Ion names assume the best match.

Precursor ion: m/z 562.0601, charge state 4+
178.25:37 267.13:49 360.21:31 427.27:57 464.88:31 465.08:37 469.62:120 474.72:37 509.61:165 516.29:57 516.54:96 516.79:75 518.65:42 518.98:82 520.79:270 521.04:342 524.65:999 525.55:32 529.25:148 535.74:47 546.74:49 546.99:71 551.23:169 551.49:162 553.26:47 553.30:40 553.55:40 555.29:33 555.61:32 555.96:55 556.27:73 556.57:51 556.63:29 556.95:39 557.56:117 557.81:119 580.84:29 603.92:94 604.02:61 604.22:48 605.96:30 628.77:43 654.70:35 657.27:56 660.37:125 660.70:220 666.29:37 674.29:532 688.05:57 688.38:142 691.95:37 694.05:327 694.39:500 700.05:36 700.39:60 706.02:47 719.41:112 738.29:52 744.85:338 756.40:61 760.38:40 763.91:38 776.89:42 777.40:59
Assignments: 267.13 y2 +TF | 719.41 y6 | 360.21 y6(2+) | 524.65 y13(3+) | 674.29 b6 | 763.91 b13(2+) | 509.61 b13(3+) | 660.37 b17(3+) | 694.05 b18(3+) +T | 657.27 b6-NH3 | 557.56 precursor-H2O(4+) | 557.81 precursor-NH3(4+) | 660.70 b17(3+) iso1 | 694.39 b18(3+) iso1
Top candidate: C(cam)GNKVDVKNRQVKPKQVTF, 0.60
Precursor neutral mass: 2244.211 Da

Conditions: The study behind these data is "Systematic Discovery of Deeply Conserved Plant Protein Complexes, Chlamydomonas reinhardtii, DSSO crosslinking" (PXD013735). Sampled organism(s): Chlamydomonas reinhardtii. Co-fractionation and crosslinking mass spectrometry to discover conserved protein complexes in Chlamydomonas reinhardtii. A native cell extract was separated by size exclusion chromatography. Each fraction was crosslinked with DSSO and digested with trypsin or chymotrypsin, and each digest was run twice. Recorded for this sample: run type: fraction series; strain: UTEX 90; material: whole-cell native extract; treatment: DSSO crosslinking (0.5 mM, 1 hour); extract: size exclusion chromatography fraction of native extract; fraction: SEC fraction 15. The protein sample was treated with chymotrypsin for digestion. The mass spectrometer used was Orbitrap Fusion Lumos, with CID as the fragmentation method.